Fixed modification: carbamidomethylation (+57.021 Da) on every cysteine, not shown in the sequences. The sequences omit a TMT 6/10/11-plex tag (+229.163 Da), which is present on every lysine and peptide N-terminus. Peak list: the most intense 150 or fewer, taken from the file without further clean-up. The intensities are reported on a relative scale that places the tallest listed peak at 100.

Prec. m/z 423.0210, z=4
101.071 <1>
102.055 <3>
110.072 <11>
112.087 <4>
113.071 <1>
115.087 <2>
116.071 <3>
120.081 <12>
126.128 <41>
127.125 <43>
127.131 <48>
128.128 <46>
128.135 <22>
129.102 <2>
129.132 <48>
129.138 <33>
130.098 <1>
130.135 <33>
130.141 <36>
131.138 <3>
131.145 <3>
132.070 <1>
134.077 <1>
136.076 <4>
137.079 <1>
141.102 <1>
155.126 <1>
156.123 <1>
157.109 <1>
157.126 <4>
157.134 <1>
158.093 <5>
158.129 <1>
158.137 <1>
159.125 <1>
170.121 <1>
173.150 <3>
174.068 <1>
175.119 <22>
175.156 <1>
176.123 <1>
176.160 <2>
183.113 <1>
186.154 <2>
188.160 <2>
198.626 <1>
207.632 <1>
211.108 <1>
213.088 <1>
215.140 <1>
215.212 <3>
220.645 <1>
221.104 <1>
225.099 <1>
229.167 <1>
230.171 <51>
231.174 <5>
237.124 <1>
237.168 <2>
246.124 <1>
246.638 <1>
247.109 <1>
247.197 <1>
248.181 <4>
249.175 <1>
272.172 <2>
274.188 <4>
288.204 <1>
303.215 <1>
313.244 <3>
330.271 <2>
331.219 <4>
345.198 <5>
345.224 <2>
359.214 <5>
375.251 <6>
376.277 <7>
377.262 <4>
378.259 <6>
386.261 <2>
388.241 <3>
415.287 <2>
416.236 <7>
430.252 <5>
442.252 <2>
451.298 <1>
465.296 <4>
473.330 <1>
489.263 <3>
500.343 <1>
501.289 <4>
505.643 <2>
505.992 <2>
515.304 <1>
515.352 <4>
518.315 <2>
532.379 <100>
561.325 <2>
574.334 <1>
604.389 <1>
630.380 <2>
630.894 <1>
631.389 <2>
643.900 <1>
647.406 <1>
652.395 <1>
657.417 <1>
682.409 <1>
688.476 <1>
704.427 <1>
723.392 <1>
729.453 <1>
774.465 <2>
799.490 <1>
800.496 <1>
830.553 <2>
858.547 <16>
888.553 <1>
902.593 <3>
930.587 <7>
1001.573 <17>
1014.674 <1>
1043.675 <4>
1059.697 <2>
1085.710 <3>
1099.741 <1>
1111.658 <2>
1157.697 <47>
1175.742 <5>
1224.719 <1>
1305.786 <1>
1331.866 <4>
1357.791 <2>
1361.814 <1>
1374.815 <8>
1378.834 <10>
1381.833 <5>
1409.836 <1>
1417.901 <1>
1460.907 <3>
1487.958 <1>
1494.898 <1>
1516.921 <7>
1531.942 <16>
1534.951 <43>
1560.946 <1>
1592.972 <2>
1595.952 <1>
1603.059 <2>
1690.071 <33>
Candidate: EAAKALDKR [secure]
PTMs: only the fixed ones
Calculated mass: 1688.0553 Da
Mass error: -0.3 ppm
Intensity explained: 64%
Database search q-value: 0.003
From protein: Small ribosomal subunit protein eS12 (RPS12, P25398)
Location: 37-45
Taxon: Homo sapiens
Measured neutral mass: 1688.055 Da
Order not fixed by the main ion series: none
Ion assignments:
- 175.12: y1
- 532.38: y2
- 647.41: y3
- 359.21: b1
- 430.25: b2
- 501.29: b3
- 858.55: b4
- 465.30: b5++
- 1157.70: b7
- 157.11: y1-H2O
- 158.09: y1-NH3
- 515.35: y2-NH3
- 630.38: y3-NH3
- 657.42: y8-NH3++
- 331.22: a1
- 830.55: a4
- 500.34: internal-AAK
- 102.06: imm(E)
- 112.09: imm(R-NH3)
- 230.17: whole tag
- 126.13: tag reporter
- 127.13: tag reporter
- 127.13: tag reporter
- 128.13: tag reporter
- 128.14: tag reporter
- 129.13: tag reporter
- 129.14: tag reporter
- 130.14: tag reporter
- 130.14: tag reporter
- 131.14: tag reporter
- 131.15: tag reporter
- 176.12: y1 isotope
- 231.17: whole tag isotope
- 631.39: y3-NH3 isotope

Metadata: Taxon: Homo sapiens. Conditions of this sample: strain: iPSC line with NKX2-1 GFP and SFTPC tdTomato reporters; material: iPSC-derived alveolar epithelial type 2 cells; genotype: doxycycline-inducible KRAS G12D in AAVS1; extract: whole proteome; tmt mix: doxycycline vs vehicle. Digestion was done with trypsin. Instrument of acquisition: Q Exactive HF-X. Fragment peaks have been charge-reduced to 1+ wherever their charge could be determined.